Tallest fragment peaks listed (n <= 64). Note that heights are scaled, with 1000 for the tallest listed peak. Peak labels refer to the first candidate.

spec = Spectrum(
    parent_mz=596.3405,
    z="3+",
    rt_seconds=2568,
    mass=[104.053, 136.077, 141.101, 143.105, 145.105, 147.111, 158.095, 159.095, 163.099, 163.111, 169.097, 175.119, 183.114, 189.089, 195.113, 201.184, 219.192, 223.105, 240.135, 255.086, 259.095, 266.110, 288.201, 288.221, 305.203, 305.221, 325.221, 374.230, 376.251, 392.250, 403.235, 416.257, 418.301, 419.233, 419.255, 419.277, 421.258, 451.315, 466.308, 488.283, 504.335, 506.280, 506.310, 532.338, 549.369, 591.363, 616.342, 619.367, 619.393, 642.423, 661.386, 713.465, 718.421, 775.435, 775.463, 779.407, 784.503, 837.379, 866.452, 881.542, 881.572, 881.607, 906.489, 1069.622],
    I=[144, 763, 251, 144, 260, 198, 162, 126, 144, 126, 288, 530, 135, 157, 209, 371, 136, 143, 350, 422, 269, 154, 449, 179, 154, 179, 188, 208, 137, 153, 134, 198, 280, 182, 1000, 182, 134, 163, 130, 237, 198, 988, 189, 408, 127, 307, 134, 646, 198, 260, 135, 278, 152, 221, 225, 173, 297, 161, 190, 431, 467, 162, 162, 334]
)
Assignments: 104.053 imm M | 158.095 y1-NH3 | 175.119 y1 | 240.135 int(PAA) | 392.250 b1 | 416.257 y3 | 488.283 b2-H2O | 506.280 b2 | 619.367 b3 | 642.423 y5 | 713.465 y6 | 775.463 b5 | 784.503 y7 | 881.542 y8 | 906.489 b6 | 1069.622 y10
Candidate: (+304.21)-SNIVGMPAALLLQR
Certainty: confident
Modified residues: an iTRAQ 8-plex tag on the N-terminus
Chemical formula: C72[13C]7H139N22[15N]O21S
Calculated monoisotopic mass: 1786.0442 Da
Bonds covered: 11 of 13
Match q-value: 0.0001

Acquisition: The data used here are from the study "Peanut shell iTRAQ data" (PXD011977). Species: Arachis hypogaea. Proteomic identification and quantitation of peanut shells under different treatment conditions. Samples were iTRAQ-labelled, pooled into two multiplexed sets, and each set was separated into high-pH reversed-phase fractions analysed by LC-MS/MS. Sample conditions: run type: fraction series; material: shell; extract: high-pH reversed-phase peptide fraction; itraq channels: mixed treatment conditions. Protease: trypsin. The instrument used was TripleTOF 5600.